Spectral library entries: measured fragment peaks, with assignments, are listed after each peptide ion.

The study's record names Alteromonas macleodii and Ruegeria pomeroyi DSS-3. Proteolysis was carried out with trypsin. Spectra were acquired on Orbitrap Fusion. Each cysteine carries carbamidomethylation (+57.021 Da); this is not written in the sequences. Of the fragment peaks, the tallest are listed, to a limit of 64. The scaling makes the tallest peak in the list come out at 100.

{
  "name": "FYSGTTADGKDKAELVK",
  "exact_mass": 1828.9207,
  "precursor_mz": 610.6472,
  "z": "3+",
  "mz_array": [173.092, 175.119, 185.092, 200.103, 203.102, 213.087, 215.139, 223.108, 228.098, 231.098, 242.114, 243.134, 246.109, 246.181, 251.103, 283.144, 301.150, 311.138, 326.171, 329.145, 344.182, 359.265, 377.178, 382.172, 400.183, 455.215, 473.224, 488.306, 494.296, 505.237, 524.771, 525.272, 551.808, 559.345, 587.329, 634.279, 637.851, 687.441, 688.353, 688.873, 716.885, 742.405, 747.363, 751.396, 760.401, 802.467, 833.428, 841.481, 841.932, 842.443, 857.435, 858.424, 876.405, 928.474, 956.505, 977.453, 987.584, 1027.541, 1029.532, 1102.609, 1128.587, 1173.649, 1274.656, 1373.696],
  "intensity_array": [3.4, 9.4, 6.4, 4.1, 6.5, 4.0, 19.8, 3.3, 5.2, 10.3, 3.5, 20.2, 6.2, 14.1, 3.8, 100.0, 4.0, 21.2, 3.6, 10.0, 5.1, 6.5, 3.2, 5.2, 5.2, 4.1, 3.7, 3.5, 6.0, 18.6, 3.0, 3.6, 3.1, 4.2, 4.7, 21.9, 7.4, 5.2, 4.3, 3.7, 10.8, 5.5, 16.5, 6.6, 40.5, 7.2, 3.4, 6.8, 7.8, 9.2, 5.0, 3.0, 7.2, 4.1, 7.8, 19.7, 12.0, 5.1, 3.3, 11.6, 3.1, 7.2, 5.7, 3.7],
  "annotation": ["int TA", "", "int TT-H2O", "", "int TT", "", "", "int YS-CO", "int SGT-H2O", "", "", "", "int SGT", "y2", "int YS", "a2", "int DGK", "b2", "", "", "", "y3", "", "", "", "", "", "y4", "y9²⁺", "", "", "", "y10²⁺", "y5", "y11²⁺", "", "y12²⁺", "y6", "", "", "y14²⁺", "", "", "y15-H2O²⁺", "y15²⁺", "y7", "", "", "y16²⁺", "", "", "", "", "", "", "", "y9", "", "", "y10", "", "y11", "", ""]
}
Confidence: 0.99